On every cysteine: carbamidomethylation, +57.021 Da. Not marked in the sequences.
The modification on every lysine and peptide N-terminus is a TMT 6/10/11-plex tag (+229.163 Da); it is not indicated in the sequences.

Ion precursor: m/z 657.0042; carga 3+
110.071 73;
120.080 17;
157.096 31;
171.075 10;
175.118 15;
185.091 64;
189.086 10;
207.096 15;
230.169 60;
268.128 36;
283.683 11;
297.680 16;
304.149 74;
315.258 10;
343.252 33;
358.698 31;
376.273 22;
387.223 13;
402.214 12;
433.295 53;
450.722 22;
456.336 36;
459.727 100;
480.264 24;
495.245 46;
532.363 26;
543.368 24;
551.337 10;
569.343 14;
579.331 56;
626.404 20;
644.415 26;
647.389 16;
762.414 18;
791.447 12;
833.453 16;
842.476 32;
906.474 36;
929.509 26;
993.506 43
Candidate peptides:
  SYVHSDAFADDVGK (0.99)
PTMs: only the fixed ones
Calculated monoisotopic mass: 1967.9995 Da
Precursor mass error: -4.4 ppm
Intensity explained: 52%
Bond coverage: 12 of 13
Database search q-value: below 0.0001
Ions assigned: 110.071 imm. H, 120.080 imm. F, 157.096 int(VG), 230.169 whole tag, 358.698 b4++, 376.273 y1+, 402.214 b5++, 433.295 y2+, 450.722 b6-H2O++, 459.727 b6++, 480.264 b2+, 495.245 b7++, 532.363 y3+, 551.337 a3+, 579.331 b3+, 647.389 y4+, 762.414 y5+, 833.453 y6+

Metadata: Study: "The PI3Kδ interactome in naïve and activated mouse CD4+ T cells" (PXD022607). The origin of the sample is Mus musculus. Experimental condition: material: CD4+ T cell blasts; extract: streptavidin affinity purification; mixed: p110δ-AviTag vs control pull-down, unstimulated vs TCR-stimulated. Peptides were produced with trypsin as the protease. Precursors were fragmented using HCD; instrument: Q Exactive Plus.